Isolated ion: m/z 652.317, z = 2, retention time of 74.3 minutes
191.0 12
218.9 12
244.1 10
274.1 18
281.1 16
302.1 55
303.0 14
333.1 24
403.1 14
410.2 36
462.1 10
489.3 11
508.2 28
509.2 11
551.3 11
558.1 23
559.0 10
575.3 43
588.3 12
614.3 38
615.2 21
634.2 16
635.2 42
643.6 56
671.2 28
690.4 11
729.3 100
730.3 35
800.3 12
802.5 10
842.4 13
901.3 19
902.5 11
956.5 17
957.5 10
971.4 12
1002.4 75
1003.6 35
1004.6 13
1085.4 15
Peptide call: SMENIDPALADK
Match confidence: 0.99
Theoretical neutral mass: 1302.6126 Da | Bond coverage: 6 of 11 | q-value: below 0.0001 | Protein match: Multidrug resistance protein MdtK (mdtK, P58164) | Protein positions: 115-126 | Residues whose order the peaks leave open: S1-M2, P7-L9, A10-K12
What each peak is: {"a2": 191.0, "b2": 218.9, "y2-H2O": 244.1, "y3": 333.1, "b4": 462.1, "b5-NH3": 558.1, "b5-NH3 iso1": 559.0, "b5": 575.3, "y6": 614.3, "precursor-H2O++": 643.6, "b6": 690.4, "y7": 729.3, "y7 iso1": 730.3, "y8": 842.4, "y9": 956.5, "y9 iso1": 957.5, "b9": 971.4, "y10": 1085.4}

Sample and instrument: organism=Escherichia coli. Conditions of this sample: material: cells. Proteolysis: trypsin. Instrument and fragmentation method: LTQ Orbitrap Elite, CID. Low-resolution MS/MS; allow 0.5 m/z on fragment masses.